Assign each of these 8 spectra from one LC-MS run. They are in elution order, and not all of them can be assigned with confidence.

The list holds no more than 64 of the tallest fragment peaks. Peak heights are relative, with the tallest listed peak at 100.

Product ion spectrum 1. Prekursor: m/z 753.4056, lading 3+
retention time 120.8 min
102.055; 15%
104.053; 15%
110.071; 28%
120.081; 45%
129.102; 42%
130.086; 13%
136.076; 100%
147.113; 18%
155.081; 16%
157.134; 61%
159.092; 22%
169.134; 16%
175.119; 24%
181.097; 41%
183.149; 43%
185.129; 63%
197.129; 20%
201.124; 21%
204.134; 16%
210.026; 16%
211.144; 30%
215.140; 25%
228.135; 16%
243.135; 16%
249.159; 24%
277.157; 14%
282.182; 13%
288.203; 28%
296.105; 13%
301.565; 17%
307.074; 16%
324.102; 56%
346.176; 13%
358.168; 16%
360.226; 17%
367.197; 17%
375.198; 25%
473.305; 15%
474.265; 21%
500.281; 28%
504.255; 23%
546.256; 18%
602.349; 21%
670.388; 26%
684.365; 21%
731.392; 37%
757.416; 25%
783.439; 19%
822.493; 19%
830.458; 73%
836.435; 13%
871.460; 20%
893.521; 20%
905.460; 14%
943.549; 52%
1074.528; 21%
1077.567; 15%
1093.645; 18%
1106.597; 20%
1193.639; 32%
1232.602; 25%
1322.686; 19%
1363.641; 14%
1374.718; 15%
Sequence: YC(cam)LPVLHGFVSINSPVVNNK via the M+1 peak
Match confidence: 0.90
Elemental formula: C103H161N27O28S
Share of listed intensity explained: 28%
Residues the ladder does not order: Y1-C2, L3-H7, G8-I12, P15-V16
Assigned peaks: 147.11 [y1 +K]; 375.20 [y3 +NN]; 474.27 [y4 +V]; 670.39 [y6 +PV]; 757.42 [y7 +S]; 871.46 [y8 +N]; 1374.72 [y13]; 324.10 [b2 +YC(cam)]; 129.10 [y1-H2O]; 130.09 [y1-NH3]; 358.17 [y3-NH3]; 296.11 [a2]; 110.07 [immonium H]; 120.08 [immonium F]; 136.08 [immonium Y]

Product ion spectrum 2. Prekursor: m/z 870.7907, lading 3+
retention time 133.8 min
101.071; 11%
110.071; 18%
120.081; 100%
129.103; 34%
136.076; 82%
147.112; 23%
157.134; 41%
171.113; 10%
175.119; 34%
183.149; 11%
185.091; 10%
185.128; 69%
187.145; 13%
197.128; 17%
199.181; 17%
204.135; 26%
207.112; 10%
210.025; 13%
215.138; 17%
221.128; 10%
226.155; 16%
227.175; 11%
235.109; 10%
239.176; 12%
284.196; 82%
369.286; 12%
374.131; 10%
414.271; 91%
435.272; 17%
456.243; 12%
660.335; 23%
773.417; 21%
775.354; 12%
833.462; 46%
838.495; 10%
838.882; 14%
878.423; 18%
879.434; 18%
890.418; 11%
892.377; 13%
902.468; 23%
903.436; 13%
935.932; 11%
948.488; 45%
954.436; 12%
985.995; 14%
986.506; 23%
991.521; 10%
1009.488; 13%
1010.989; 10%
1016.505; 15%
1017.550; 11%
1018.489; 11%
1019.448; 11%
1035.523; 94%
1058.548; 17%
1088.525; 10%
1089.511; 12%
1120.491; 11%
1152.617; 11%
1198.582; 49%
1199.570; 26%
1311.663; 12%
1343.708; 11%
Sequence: AIVLGADPKGETFLYSN(deam)GNNIFIR
Match confidence: 0.90
Elemental formula: C119H184N30O36
Share of listed intensity explained: 51%
Residues the ladder does not order: A1-I2, L4-D7, P8-T12, G18-I21, F22-I23
Assigned peaks: 175.12 [y1 +R]; 435.27 [y3 +FI]; 833.46 [y7]; 948.49 [y8 +N(deam)]; 1035.52 [y9 +S]; 1198.58 [y10 +Y]; 1311.66 [y11 +L]; 986.00 [y17++]; 185.13 [b2 +AI]; 284.20 [b3 +V]; 1152.62 [b12]; 1018.49 [y9-NH3]; 157.13 [a2]; 171.11 [internal-LG]; 226.16 [internal-PK]; 374.13 [internal-SN(deam)GN]; 660.34 [internal-PKGETF]; 120.08 [immonium F]; 136.08 [immonium Y]

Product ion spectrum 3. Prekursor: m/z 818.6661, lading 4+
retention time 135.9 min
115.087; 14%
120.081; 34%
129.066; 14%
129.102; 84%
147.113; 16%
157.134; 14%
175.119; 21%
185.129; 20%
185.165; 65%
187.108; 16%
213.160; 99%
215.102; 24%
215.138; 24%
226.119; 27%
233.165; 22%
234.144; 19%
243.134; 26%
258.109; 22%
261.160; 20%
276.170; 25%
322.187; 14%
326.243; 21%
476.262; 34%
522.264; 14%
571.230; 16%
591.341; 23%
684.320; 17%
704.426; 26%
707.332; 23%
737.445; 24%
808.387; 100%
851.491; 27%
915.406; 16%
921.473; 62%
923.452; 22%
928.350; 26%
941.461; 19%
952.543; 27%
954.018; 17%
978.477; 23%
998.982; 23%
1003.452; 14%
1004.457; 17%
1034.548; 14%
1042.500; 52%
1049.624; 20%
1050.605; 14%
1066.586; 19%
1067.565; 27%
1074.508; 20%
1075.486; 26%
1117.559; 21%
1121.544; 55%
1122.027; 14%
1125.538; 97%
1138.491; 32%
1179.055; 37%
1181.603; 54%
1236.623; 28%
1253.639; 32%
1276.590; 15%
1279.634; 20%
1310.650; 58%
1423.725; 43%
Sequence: MGNMHGWGGPLPQSWIDNQLALQHQILAR via the M+3 peak
Match confidence: 0.50
Close rivals: MGNMHGWGGPLPQSWIDN(deam)QLALQHQILAR via the M+2 peak (0.05)
Deamidation and a 13C precursor both add about 1 Da.
Assigned peaks under the best match: 175.12 [y1 +R]; 737.45 [y6]; 1049.62 [y9 +ALQ]; 928.35 [b9]; 1138.49 [b11 +PL]

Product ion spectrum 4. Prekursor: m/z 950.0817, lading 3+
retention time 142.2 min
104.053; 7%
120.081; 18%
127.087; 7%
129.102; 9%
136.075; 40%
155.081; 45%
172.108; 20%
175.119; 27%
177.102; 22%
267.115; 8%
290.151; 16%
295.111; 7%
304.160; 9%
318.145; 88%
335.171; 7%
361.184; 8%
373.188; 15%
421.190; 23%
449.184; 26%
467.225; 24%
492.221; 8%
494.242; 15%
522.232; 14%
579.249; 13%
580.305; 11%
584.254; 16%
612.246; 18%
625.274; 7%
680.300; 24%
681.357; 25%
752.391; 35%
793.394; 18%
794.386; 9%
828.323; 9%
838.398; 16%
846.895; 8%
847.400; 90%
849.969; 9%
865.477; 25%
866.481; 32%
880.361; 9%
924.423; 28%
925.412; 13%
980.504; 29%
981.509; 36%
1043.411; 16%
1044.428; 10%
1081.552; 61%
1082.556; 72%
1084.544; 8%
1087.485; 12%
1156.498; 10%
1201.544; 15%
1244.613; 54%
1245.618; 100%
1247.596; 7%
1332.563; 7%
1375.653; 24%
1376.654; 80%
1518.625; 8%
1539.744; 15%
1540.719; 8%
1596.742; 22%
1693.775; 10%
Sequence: SFDREGMGYITAGEMNYMLTSMGER via the M+2 peak
Match confidence: 0.99
Elemental formula: C119H184N32O41S4
Share of listed intensity explained: 26%
Residues the ladder does not order: S1-E5, G6-G8, T11-A12, G13-E14
Assigned peaks: 175.12 [y1 +R]; 304.16 [y2 +E]; 361.18 [y3 +G]; 492.22 [y4 +M]; 579.25 [y5 +S]; 680.30 [y6 +T]; 793.39 [y7 +L]; 924.42 [y8 +M]; 1087.49 [y9 +Y]; 1201.54 [y10 +N]; 1332.56 [y11 +M]; 1518.63 [y13 +GE]; 318.15 [b5++]; 880.36 [b8 +GMG]; 1043.41 [b9 +Y]; 1156.50 [b10 +I]; 522.23 [internal-NYML]; 104.05 [immonium M]; 120.08 [immonium F]; 136.08 [immonium Y]

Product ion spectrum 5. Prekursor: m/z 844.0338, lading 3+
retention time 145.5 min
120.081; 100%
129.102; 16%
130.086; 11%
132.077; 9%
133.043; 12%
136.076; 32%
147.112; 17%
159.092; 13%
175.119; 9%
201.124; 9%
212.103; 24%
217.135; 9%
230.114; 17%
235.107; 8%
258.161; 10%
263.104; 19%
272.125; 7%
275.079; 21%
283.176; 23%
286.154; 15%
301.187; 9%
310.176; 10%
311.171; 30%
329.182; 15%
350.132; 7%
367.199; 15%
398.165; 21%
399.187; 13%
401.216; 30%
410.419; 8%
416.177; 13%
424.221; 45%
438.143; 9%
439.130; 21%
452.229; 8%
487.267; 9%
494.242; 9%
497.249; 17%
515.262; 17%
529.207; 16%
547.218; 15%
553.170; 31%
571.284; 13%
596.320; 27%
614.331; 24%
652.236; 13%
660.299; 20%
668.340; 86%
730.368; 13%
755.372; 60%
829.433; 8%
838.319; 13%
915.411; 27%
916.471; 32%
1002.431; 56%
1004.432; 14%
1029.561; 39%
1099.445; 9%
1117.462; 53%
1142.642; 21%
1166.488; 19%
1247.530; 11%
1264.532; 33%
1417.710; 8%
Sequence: AGTVWVNC(cam)YDVFDSC(cam)SPFGGYK via the M+1 peak
Match confidence: 0.99
Elemental formula: C114H157N27O35S2
Share of listed intensity explained: 72%
Residues the ladder does not order: A1-T3, N7-D10
Assigned peaks: 147.11 [y1 +K]; 310.18 [y2 +Y]; 367.20 [y3 +G]; 424.22 [y4 +G]; 571.28 [y5 +F]; 668.34 [y6 +P]; 755.37 [y7 +S]; 915.41 [y8 +C(cam)]; 1002.43 [y9 +S]; 1117.46 [y10 +D]; 1264.53 [y11 +F]; 230.11 [b3 +AGT]; 329.18 [b4 +V]; 515.26 [b5 +W]; 614.33 [b6 +V]; 1166.49 [b10]; 129.10 [y1-H2O]; 130.09 [y1-NH3]; 1099.45 [y10-H2O]; 212.10 [b3-H2O]; 311.17 [b4-H2O]; 497.25 [b5-H2O]; 596.32 [b6-H2O]; 301.19 [a4]; 487.27 [a5]; 201.12 [internal-TV]; 235.11 [internal-FD-CO]; 258.16 [internal-VW-CO]; 263.10 [internal-FD]; 275.08 [internal-NC(cam)]; 286.15 [internal-VW]; 350.13 [internal-FDS]; 438.14 [internal-NC(cam)Y]; 439.13 [internal-C(cam)YD]; 553.17 [internal-NC(cam)YD]; 120.08 [immonium F]; 133.04 [immonium C(cam)]; 136.08 [immonium Y]; 159.09 [immonium W]

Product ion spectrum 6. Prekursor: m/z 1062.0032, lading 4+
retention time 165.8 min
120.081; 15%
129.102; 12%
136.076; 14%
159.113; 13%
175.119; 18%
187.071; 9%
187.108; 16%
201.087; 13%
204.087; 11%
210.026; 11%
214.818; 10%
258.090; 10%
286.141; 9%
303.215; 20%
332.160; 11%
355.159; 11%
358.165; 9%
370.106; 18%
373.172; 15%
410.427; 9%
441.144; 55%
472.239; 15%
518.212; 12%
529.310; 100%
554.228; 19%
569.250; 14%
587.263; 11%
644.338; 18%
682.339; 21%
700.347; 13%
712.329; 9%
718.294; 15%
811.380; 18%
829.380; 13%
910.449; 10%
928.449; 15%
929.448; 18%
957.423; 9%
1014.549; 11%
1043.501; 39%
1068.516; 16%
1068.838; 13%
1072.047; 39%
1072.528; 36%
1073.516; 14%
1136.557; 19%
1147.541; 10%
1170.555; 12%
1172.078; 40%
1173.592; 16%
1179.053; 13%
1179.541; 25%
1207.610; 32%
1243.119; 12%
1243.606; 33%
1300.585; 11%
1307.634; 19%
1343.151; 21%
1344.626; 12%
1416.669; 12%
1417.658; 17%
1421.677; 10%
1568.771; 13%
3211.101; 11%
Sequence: SVGEVELEVDPC(cam)LMAEAAAEGGYLALFEYDELKDPEKR via the M+2 peak
Match confidence: 0.90
Elemental formula: C186H288N44O65S2
Share of listed intensity explained: 45%
Residues the ladder does not order: S1-V2, G3-E4, E6-M14, G21-L26, E28-D30, E31-K33, P35-E36
Assigned peaks: 175.12 [y1 +R]; 303.22 [y2 +K]; 529.31 [y4 +PE]; 644.34 [y5 +D]; 1014.55 [y8 +ELK]; 1421.68 [y11 +EYD]; 1568.77 [y12 +F]; 1072.05 [y18++]; 1136.56 [y19++ +E]; 1172.08 [y20++ +A]; 1207.61 [y21++ +A]; 1243.12 [y22++ +A]; 1307.63 [y23++ +E]; 1343.15 [y24++ +A]; 187.11 [b2 +SV]; 373.17 [b4 +GE]; 472.24 [b5 +V]; 355.16 [b4-H2O]; 159.11 [a2]; 187.07 [internal-GE]; 201.09 [internal-AE]; 258.09 [internal-PC(cam)]; 286.14 [internal-VGE]; 120.08 [immonium F]; 136.08 [immonium Y]

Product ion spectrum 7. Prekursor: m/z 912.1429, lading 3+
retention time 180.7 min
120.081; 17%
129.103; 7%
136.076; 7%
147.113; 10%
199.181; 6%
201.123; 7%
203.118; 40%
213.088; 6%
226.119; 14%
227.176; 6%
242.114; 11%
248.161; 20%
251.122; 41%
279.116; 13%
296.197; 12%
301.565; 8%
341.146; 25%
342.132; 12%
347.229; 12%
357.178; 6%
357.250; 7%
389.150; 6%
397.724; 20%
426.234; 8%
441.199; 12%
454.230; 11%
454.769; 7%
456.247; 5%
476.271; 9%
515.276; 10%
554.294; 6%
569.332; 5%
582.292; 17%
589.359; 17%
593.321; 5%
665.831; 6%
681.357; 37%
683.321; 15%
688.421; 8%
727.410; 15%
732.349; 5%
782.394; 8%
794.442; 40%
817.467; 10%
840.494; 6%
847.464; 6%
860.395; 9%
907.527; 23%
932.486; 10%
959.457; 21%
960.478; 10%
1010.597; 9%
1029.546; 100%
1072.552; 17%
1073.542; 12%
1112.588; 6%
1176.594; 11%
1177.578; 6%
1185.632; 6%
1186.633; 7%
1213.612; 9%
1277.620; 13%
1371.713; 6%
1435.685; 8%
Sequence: FMPQDIQVILLSATM(ox)PDEVLEVTK via the M+1 peak
Match confidence: 0.99
Elemental formula: C122H201N27O39S2
Share of listed intensity explained: 64%
Residues the ladder does not order: F1-M2, P3-I6, S12-A13
Assigned peaks: 147.11 [y1 +K]; 248.16 [y2 +T]; 347.23 [y3 +V]; 476.27 [y4 +E]; 589.36 [y5 +L]; 688.42 [y6 +V]; 817.47 [y7 +E]; 932.49 [y8 +D]; 1029.55 [y9 +P]; 515.28 [y9++]; 1176.59 [y10 +M(ox)]; 1277.62 [y11 +T]; 1435.69 [y13 +SA]; 279.12 [b2 +FM]; 732.35 [b6]; 860.40 [b7 +Q]; 959.46 [b8 +V]; 1072.55 [b9 +I]; 1185.63 [b10 +L]; 129.10 [y1-H2O]; 1112.59 [y10-CH4SO]; 665.83 [y12-H2O++]; 251.12 [a2]; 199.18 [internal-IL-CO]; 201.12 [internal-LS]; 213.09 [internal-PD]; 226.12 [internal-PQ]; 227.18 [internal-IL]; 341.15 [internal-PQD]; 342.13 [internal-PDE]; 357.18 [internal-QDI]; 441.20 [internal-PDEV]; 454.23 [internal-PQDI]; 456.25 [internal-DIQV]; 681.36 [internal-PQDIQV]; 683.32 [internal-PDEVLE]; 120.08 [immonium F]; 1186.63 [b10 isotope]

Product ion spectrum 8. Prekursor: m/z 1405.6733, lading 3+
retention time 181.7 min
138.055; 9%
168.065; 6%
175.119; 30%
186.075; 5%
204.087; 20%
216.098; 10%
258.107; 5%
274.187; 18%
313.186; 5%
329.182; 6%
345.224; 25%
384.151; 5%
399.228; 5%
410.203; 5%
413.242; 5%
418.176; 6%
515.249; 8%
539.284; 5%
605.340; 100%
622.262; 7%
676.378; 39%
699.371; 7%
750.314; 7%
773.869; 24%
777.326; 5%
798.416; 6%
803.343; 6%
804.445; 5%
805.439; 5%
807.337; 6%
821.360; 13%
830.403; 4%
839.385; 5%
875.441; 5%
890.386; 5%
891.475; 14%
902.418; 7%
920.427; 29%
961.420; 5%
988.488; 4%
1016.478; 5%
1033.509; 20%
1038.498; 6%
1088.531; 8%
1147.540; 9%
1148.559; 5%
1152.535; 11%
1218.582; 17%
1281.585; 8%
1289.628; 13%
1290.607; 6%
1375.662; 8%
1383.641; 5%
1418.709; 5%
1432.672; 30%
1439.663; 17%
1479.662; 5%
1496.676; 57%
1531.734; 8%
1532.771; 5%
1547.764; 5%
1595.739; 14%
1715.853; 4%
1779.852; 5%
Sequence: no confident match

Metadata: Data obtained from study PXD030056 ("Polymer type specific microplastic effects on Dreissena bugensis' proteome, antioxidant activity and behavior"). organism=Dreissena rostriformis bugensis. Recorded for this sample: material: digestive gland. The protein sample was treated with trypsin for digestion. Instrument | Q Exactive HF-X.